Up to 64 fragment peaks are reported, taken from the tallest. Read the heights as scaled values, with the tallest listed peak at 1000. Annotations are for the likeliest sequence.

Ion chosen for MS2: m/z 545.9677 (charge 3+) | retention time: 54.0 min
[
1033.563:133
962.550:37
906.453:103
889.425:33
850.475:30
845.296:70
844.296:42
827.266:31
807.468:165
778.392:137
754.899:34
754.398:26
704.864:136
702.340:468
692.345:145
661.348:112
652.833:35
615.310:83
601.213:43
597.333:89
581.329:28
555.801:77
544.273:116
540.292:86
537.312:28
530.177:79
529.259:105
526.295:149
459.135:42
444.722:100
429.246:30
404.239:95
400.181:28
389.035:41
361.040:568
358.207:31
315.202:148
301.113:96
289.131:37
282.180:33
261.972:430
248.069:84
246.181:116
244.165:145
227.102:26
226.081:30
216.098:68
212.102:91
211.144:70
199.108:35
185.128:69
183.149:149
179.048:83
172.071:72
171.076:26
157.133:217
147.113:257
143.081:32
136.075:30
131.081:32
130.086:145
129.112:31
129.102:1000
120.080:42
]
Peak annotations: 147.113 is y1+ +K, 429.246 is y4+ +NPA, 526.295 is y5+ +P, 597.333 is y6+ +A, 807.468 is y8+ +PL, 404.239 is y8++, 1033.563 is y10+ +PE, 581.329 is y11++ +K, 704.864 is y13++ +SC[+57.0215], 754.398 is y14++ +V, 315.202 is b3+ +KVS, 555.801 is b10++, 661.348 is b12++ +PN, 129.102 is y1-H2O+, 130.086 is y1-NH3+, 211.144 is b2-NH3+, 652.833 is b12-NH3++, 540.292 is precursor-NH3+++, 282.180 is int(PLA), 754.899 is y14++ isotope
Rank 1: KVSC[+57.0215]KPEPLAPNPAK
Confidence: confident, 99%
PTMs: carbamidomethylation on C4
Chemical formula: C72H122N20O21S
Monoisotopic mass: 1634.8814 Da
Error: -0.1 ppm
Bonds covered: 11 of 14
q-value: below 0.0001
Observed mass: 1634.881 Da

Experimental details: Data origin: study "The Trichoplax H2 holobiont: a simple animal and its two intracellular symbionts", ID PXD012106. Origin (species): Trichoplax sp. H2. Sample conditions: material: whole animals. Proteolysis was carried out with trypsin. Fragmentation by HCD; spectra measured on Q Exactive.